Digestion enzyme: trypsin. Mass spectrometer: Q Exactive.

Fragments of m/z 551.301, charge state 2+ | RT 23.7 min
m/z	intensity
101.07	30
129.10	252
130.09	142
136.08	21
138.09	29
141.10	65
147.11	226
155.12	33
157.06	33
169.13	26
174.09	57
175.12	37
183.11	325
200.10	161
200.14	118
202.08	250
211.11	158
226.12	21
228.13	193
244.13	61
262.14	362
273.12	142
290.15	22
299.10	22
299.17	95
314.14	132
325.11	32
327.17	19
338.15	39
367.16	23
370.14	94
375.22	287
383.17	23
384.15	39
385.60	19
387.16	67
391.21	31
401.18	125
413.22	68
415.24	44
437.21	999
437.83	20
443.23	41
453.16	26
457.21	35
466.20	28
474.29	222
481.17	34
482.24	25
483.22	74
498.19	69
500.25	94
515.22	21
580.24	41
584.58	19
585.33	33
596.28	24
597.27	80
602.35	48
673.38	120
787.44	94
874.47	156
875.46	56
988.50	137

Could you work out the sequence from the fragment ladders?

The precursor's neutral mass is 1100.587 Da, given m/z 551.301 and charge 2+.

Reading the y ions from the C-terminus, with water plus a proton (19.018) as the start:
y1 147.11: +128.09 = K
y2 262.14: +115.03 = D
y3 375.22: +113.08 = L/I
y4 474.29: +99.07 = V
y5 602.35: +128.06 = Q
y6 673.38: +71.03 = A
y7 787.44: +114.06 = N
y8 874.47: +87.03 = S
y9 988.50: +114.03 = N
Remaining mass between the last y ion and MH+: 113.09 = L/I

b series, read from the N-terminus, starting from a proton (1.007):
b2 228.13: +227.12 = a gap, perhaps A + R, or L/I + N, or Q + V
b ion 500.25: +272.12 = residues not identified by this step

The spectrum matches INSNAQVIDK, whose calculated mass is 1100.583 Da. The steps do not tell L from I, so the letters chosen there are not shown by the ladders.

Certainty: secure
Matched peaks:
| m/z | ion |
|---|---|
| 101.07 | Q immonium |
| 129.10 | y1-H2O+ |
| 130.09 | y1-NH3+ |
| 147.11 | y1+ |
| 200.14 | a2+ |
| 211.11 | b2-NH3+ |
| 228.13 | b2+ |
| 244.13 | y2-H2O+ |
| 262.14 | y2+ |
| 273.12 | SNA internal |
| 299.17 | AQV internal |
| 314.14 | NAQ internal |
| 375.22 | y3+ |
| 387.16 | NSNA internal |
| 401.18 | SNAQ internal |
| 413.22 | NAQV internal |
| 474.29 | y4+ |
| 482.24 | b5-H2O+ |
| 483.22 | b5-NH3+ |
| 500.25 | b5+ |
| 585.33 | y5-NH3+ |
| 602.35 | y5+ |
| 673.38 | y6+ |
| 787.44 | y7+ |
| 874.47 | y8+ |
| 988.50 | y9+ |